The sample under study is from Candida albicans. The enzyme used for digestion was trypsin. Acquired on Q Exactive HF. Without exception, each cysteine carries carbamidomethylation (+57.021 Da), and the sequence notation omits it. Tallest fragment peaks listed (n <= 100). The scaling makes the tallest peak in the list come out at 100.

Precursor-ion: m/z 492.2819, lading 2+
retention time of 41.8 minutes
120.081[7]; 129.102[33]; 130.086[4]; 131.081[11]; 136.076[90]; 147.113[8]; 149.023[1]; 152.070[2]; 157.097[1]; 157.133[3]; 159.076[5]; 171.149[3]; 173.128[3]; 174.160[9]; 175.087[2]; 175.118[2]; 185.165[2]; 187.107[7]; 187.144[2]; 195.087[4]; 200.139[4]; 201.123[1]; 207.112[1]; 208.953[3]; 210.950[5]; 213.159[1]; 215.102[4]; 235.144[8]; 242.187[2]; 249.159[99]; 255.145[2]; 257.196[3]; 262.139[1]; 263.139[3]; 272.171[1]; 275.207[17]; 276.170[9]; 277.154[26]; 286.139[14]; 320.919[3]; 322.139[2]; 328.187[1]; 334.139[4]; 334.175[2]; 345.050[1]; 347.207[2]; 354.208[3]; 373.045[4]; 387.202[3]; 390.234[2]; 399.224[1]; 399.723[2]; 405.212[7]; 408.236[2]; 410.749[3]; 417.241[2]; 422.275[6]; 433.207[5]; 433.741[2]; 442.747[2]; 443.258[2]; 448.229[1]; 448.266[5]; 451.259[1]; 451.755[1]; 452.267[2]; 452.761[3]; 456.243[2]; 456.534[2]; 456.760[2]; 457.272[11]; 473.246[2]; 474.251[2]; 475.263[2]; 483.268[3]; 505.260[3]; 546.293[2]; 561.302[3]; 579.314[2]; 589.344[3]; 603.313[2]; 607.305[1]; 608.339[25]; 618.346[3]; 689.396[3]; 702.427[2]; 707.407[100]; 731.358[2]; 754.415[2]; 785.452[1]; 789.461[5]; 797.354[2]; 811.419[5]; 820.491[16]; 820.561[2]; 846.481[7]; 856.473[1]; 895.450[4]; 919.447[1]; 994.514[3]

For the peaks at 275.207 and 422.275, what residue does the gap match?
A difference of 147.068 is observed; it matches phenylalanine (F), residue mass 147.068.

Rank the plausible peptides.
YIVDAFKK
Chance of being right: 98%

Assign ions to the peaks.
immonium F (120.081); y1-H2O (129.102); y1-NH3 (130.086); immonium Y (136.076); y1 (147.113); int IV-CO (185.165); int VD-CO (187.107); int IV (213.159); int VD (215.102); a2 (249.159); y2-H2O (257.196); y2 (275.207); int FK (276.170); b2 (277.154); int VDA (286.139); int IVD (328.187); int DAF (334.139); int AFK (347.207); y6++ (354.208); int IVDA (399.224); y7++ (410.749); y3 (422.275); int VDAF (433.207); y5 (608.339); y6-H2O (689.396); y6 (707.407); y7 (820.491)

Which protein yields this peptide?
Heat shock protein SSC1, mitochondrial (SSC1, P83784), residues 263 to 270.

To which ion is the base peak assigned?
m/z 707.407 is assigned as y6, that is, the last 6 residues (VDAFKK), charge 1+.